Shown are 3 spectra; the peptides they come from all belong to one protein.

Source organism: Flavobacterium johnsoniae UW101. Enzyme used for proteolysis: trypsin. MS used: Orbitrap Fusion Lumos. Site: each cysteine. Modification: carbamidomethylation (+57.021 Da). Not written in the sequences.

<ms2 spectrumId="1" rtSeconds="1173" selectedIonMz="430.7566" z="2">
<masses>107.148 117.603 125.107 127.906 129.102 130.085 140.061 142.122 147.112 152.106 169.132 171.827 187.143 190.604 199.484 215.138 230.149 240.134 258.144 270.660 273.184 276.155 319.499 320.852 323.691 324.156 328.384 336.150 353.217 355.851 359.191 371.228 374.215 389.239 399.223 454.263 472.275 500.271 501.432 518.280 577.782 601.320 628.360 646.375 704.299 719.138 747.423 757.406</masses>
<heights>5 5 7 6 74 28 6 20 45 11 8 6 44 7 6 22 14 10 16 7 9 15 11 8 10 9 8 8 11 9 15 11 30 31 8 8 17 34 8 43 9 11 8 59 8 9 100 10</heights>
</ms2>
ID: LTKELEK 99%
Explained peaks: y6 = 747.423, y1-H2O = 129.102, y5 = 646.375, y1 = 147.112, a2 = 187.143, y4 = 518.280, y4-H2O = 500.271, y3 = 389.239, y6++ = 374.215, y1-NH3 = 130.085, b2 = 215.138, b4 = 472.275, y2-H2O = 258.144, y2 = 276.155, int TKE = 359.191, int TK = 230.149, y3-H2O = 371.228, y5++ = 323.691, y5-H2O = 628.360, b4-H2O = 454.263

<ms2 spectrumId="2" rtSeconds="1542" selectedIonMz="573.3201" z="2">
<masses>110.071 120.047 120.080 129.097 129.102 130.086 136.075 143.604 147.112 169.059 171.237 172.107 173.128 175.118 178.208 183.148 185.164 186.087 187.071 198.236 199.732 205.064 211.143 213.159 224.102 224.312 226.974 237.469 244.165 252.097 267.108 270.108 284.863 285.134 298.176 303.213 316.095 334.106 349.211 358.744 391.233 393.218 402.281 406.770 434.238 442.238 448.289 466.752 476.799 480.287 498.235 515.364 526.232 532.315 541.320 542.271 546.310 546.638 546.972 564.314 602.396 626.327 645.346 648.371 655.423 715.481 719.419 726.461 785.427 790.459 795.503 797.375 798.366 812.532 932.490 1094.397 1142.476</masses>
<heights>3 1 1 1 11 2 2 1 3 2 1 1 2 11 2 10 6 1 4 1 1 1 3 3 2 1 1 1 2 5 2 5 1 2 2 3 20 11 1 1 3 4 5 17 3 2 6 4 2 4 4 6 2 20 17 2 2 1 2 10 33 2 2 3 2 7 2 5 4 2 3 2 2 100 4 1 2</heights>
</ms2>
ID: EGM(+15.99)PISLVKR 99%
Explained peaks: y7 = 812.532, y5 = 602.396, b3-H2O = 316.095, y7++ = 406.770, prec-CH4SO++ = 541.320, y1 = 175.118, b3 = 334.106, prec-H2O++ = 564.314, int PI-CO = 183.148, y6 = 715.481, y4 = 515.364, y8-CH4SO++ = 448.289, y3 = 402.281, b3-CH4SO = 270.108, b2 = 187.071, y8++ = 480.287, y2 = 303.213, y7-NH3 = 795.503, int PI = 211.143, b2-H2O = 169.059, b5-H2O = 526.232, int PIS = 298.176, int GM(+15.99) = 205.064
Likely interfering peptide: VLFHEKPFK (2+), giving y1 = 147.112, b2 = 213.159, y3 = 391.233, b5 = 626.327, y5 = 648.371, y6 = 785.427, y7 = 932.490

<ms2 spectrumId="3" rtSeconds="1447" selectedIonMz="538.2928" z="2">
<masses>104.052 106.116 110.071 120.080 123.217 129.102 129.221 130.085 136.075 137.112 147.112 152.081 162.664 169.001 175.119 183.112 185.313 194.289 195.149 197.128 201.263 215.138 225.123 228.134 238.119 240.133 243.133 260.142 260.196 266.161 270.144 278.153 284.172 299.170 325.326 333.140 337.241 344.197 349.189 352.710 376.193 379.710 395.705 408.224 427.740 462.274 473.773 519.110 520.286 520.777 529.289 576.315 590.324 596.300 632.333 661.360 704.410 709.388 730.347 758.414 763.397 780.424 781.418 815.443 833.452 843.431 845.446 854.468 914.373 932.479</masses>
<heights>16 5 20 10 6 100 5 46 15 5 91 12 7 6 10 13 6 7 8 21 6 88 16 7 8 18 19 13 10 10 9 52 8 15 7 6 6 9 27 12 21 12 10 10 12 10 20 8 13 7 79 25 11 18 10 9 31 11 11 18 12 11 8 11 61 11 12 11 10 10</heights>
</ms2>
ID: ELEKNLAMK 99%
Explained peaks: y1-H2O = 129.102, y1 = 147.112, a2 = 215.138, prec-H2O++ = 529.289, y7 = 833.452, y2 = 278.153, y1-NH3 = 130.085, y6 = 704.410, y3 = 349.189, y5 = 576.315, y8++ = 473.773, b2 = 243.133, b5-H2O = 596.300, imm. M = 104.052, b2-H2O = 225.123, int NLA = 299.170, y2-H2O = 260.142, y6++ = 352.710, b6-H2O = 709.388, b7-H2O = 780.424, y7-H2O = 815.443, y7-H2O++ = 408.224, y4 = 462.274, y6-NH3++ = 344.197, int NL = 228.134

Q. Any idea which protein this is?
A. Large ribosomal subunit assembly factor BipA (bipA, A5FA32).

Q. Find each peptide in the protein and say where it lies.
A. EGMPISLVKR (231-240), LTKELEK (333-339), ELEKNLAMK (336-344).

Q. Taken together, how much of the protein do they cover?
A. Coverage = 22/598 residues = 4%.